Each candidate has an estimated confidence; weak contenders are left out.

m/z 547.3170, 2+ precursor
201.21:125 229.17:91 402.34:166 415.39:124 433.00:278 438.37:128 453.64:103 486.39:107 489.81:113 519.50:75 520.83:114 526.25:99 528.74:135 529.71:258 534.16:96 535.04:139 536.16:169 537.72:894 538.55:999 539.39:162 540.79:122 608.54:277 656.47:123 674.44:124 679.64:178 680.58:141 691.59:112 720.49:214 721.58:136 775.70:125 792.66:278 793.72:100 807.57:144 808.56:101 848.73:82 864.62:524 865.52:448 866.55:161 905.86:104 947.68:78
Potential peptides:
* STIIAAVYQK	very high, 99%
Modifications: none
Precursor error: +1.4 ppm
Intensity explained: 32%
Fragment assignments: 538.55 is p-H2O^2, 792.66 is y_7, 608.54 is y_5, 679.64 is y_6, 438.37 is y_3, 415.39 is b_4, 656.47 is b_7, 486.39 is b_5, 453.64 is y_8^2, 793.72 is y_7 13C, 947.68 is b_9, 519.50 is y_4-H2O

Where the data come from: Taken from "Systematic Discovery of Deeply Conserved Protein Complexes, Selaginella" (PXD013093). Origin (species): Selaginella moellendorffii. Protease: trypsin. The instrument used was Orbitrap Fusion Lumos. Fragment m/z values are accurate only to about 0.5.